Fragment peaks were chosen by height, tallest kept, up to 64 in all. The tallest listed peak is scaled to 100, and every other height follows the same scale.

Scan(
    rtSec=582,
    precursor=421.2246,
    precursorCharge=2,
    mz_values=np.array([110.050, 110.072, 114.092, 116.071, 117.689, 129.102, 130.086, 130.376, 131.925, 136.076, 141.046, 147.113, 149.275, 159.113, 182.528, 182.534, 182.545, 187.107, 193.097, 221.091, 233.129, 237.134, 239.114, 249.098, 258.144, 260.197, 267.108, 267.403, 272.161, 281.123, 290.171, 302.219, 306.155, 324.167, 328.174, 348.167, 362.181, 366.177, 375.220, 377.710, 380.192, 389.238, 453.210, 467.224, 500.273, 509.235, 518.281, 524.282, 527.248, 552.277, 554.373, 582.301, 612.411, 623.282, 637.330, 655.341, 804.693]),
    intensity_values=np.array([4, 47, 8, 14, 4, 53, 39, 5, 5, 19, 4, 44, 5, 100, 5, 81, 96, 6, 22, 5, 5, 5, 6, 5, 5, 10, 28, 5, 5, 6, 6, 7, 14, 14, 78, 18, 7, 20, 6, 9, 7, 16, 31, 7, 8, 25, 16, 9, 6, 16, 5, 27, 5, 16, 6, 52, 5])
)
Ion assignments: immonium H at 110.07 | y(1)-H2O at 129.10 | y(1)-NH3 at 130.09 | y(1) at 147.11 | a(2) at 159.11 | b(2) at 187.11 | internal-VH at 237.13 | internal-HE-CO at 239.11 | internal-HE-H2O at 249.10 | internal-HE at 267.11 | y(2)-H2O at 272.16 | y(2) at 290.17 | b(3)-H2O at 306.16 | b(3) at 324.17 | y(5)^2+ at 328.17 | internal-VHE-H2O at 348.17 | internal-VHE at 366.18 | y(6)^2+ at 377.71 | y(3) at 389.24 | b(4) at 453.21 | y(4)-H2O at 500.27 | internal-HEVE(+14.02) at 509.24 | y(4) at 518.28 | a(5) at 524.28 | b(5) at 552.28 | y(5)-H2O at 637.33 | y(5) at 655.34
Proposed peptides:
1. SVHEVE(+14.02)K	0.90
Modified residues: methylation on E6
Chemical formula: C36H60N10O13
Theoretical neutral mass: 840.4341 Da
Precursor error: +0.6 ppm
Intensity explained: 62%
Cleavages seen: 6 of 6
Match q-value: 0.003
Neutral mass: 840.435 Da

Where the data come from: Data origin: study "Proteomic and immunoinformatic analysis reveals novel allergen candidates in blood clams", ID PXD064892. Digestion protease: trypsin. Data were collected on Orbitrap Exploris 240.